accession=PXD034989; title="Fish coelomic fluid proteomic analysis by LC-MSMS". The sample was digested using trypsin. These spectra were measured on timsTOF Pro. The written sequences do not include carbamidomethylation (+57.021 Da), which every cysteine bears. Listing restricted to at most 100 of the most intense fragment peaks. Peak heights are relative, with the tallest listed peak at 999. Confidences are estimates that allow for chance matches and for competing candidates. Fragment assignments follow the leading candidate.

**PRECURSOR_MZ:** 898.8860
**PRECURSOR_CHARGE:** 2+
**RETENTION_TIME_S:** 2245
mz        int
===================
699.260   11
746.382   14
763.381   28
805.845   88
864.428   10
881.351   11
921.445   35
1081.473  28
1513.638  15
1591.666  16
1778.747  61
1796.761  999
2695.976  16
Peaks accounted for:
mz,ion
763.38,y7
864.43,y8
921.45,y9
1081.47,y10
1513.64,y14
805.85,y15++
1796.76,parent
Best hit: WPSESECGTGSTLEEK
Conf.: high
Alternatives: nothing close
PTMs: only the fixed ones
Formula: C74H113N19O31S
Explained intensity: 90%
Bond coverage: 6 of 15
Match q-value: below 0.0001
Neutral mass: 1795.757 Da